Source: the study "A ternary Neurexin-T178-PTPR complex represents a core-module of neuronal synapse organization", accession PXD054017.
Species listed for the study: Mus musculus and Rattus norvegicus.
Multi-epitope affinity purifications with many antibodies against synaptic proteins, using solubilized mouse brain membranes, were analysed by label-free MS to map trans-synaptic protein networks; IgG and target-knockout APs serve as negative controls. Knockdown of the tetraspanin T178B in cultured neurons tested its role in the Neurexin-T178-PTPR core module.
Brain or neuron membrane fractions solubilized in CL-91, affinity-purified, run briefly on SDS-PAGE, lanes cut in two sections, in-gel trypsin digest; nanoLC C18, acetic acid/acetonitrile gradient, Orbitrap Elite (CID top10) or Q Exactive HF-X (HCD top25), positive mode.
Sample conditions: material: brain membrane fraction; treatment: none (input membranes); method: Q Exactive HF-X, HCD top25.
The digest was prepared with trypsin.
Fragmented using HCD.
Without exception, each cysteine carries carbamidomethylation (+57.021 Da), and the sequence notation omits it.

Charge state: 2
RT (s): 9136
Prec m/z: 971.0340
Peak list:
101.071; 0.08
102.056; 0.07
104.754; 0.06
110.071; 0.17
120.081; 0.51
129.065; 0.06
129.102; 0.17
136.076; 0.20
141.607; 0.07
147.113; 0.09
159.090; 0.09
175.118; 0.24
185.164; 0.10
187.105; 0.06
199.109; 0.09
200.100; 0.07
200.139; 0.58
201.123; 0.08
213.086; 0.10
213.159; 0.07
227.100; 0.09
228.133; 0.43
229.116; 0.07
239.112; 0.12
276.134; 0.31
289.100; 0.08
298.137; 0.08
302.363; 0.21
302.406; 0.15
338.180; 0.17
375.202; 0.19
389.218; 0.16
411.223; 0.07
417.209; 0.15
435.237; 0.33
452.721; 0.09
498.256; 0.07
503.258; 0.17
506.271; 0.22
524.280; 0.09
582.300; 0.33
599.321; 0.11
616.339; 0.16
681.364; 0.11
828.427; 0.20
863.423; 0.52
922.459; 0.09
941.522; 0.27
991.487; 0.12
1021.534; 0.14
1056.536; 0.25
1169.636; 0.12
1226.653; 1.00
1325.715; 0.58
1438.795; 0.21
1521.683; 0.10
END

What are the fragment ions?
175.118 y1 +R, 338.180 y2 +Y, 435.237 y3 +P, 582.300 y4 +F, 681.364 y5 +V, 828.427 y6 +F, 941.522 y7 +L, 1056.536 y8 +D, 1169.636 y9 +L, 1226.653 y10 +G, 1325.715 y11 +V, 1438.795 y12 +L, 228.133 b2 +NI, 375.202 b3 +F, 503.258 b4 +Q, 616.339 b5 +L, 599.321 b5-NH3, 200.139 a2, 185.164 int LV-CO, 201.123 int LD-CO, 213.159 int LV, 229.116 int LD, 276.134 int FQ, 389.218 int IFQ, 101.071 immonium Q, 120.081 immonium F, 136.076 immonium Y

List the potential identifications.
NIFQLVGLDLFVFPYR - 99%